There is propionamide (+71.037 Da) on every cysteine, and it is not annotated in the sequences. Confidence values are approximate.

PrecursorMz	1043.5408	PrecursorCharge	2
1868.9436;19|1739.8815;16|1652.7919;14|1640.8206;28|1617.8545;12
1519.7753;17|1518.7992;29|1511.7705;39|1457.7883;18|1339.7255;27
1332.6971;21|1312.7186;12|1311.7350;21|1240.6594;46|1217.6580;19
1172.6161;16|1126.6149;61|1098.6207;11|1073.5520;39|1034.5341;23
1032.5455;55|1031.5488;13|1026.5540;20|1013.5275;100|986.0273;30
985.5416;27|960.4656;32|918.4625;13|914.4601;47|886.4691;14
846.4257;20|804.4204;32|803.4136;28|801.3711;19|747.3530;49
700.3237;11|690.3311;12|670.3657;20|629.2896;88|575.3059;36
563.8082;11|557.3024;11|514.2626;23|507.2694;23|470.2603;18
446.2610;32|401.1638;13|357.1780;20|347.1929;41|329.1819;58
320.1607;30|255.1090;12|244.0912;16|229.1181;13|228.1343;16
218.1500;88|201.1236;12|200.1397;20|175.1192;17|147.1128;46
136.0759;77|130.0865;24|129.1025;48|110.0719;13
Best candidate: DRIEDATLVLNVGDEVEAK, probability 99%
Formula: C88H148N24O34
Error: +3.9 ppm
Intensity explained: 70%
Neutral mass: 2085.067 Da
Order not shown by the fragments: R2-E4
Annotated peaks: y1-18 at 129.1025, y1-17 at 130.0865, y1 at 147.1128, y2-18 at 200.1397, y2-17 at 201.1236, y2 at 218.1500, internal LN at 228.1343, internal EV at 229.1181, b2-17 at 255.1090, y3-18 at 329.1819, y3 at 347.1929, y4 at 446.2610, b9^2 at 507.2694, b4 at 514.2626, b10^2 at 563.8082, y5 at 575.3059, b5 at 629.2896, b12^2 at 670.3657, y6 at 690.3311, b6 at 700.3237, y7 at 747.3530, b7 at 801.3711, y8 at 846.4257, a8 at 886.4691, b8 at 914.4601, y9 at 960.4656, y18^2 at 986.0273, b9 at 1013.5275, precursor-18^2 at 1034.5341, y10 at 1073.5520, a10 at 1098.6207, b10 at 1126.6149, y11 at 1172.6161, b11 at 1240.6594, a12 at 1311.7350, b12 at 1339.7255, y14 at 1457.7883, b14 at 1511.7705, b15 at 1640.8206, b16 at 1739.8815

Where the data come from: The peptides come from proteins digested with trypsin. For these measurements the instrument was Q Exactive.